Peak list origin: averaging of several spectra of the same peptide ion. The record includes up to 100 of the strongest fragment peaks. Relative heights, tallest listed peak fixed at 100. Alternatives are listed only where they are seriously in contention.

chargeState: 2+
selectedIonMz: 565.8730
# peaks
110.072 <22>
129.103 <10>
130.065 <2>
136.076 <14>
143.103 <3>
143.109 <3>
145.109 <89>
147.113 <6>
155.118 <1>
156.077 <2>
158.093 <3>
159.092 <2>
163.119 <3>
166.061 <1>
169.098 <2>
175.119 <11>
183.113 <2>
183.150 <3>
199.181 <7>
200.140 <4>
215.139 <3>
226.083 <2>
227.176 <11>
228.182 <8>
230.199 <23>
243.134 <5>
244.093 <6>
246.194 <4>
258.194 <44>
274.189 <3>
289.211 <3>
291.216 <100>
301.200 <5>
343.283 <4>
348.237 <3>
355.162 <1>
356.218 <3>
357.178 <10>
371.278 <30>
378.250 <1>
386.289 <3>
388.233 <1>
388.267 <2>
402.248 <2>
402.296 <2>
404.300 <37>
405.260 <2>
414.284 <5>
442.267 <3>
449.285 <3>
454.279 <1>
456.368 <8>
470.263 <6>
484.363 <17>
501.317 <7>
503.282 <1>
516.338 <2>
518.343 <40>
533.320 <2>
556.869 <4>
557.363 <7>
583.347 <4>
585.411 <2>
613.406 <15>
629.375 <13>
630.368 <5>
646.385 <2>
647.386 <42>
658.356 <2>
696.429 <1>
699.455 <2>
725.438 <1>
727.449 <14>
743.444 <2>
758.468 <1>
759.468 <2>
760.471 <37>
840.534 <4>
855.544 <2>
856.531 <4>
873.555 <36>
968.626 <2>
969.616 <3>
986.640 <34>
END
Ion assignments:
* 291.216 = y1
* 404.300 = y2
* 518.343 = y3
* 647.386 = y4
* 760.471 = y5
* 873.555 = y6
* 258.194 = b1
* 371.278 = b2
* 484.363 = b3
* 613.406 = b4
* 727.449 = b5
* 840.534 = b6
* 274.189 = y1-NH3
* 386.289 = y2-H2O
* 501.317 = y3-NH3
* 629.375 = y4-H2O
* 743.444 = y5-NH3
* 855.544 = y6-H2O
* 856.531 = y6-NH3
* 230.199 = a1
* 343.283 = a2
* 456.368 = a3
* 585.411 = a4
* 699.455 = a5
* 556.869 = parent-H2O++
* 557.363 = parent-NH3++
* 199.181 = int LL-CO
* 215.139 = int LE-CO
* 226.083 = int EN-H2O
* 227.176 = int LL
* 243.134 = int LE
* 244.093 = int EN
* 356.218 = int LLE
* 357.178 = int LEN
* 470.263 = int LLEN
* 145.109 = tag ion
* 630.368 = y4-H2O isotope
What it could be:
  [iTRAQ4plex]-LLLENIK[iTRAQ4plex] [high, 99%]
Mods: an iTRAQ 4-plex tag on the N-terminus and an iTRAQ 4-plex tag on K7
Elemental formula: C47[13C]6H95N11[15N]2O13
Order taken from the database: none

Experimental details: Sample organism: Plasmodium falciparum. How were the ions fragmented? By HCD.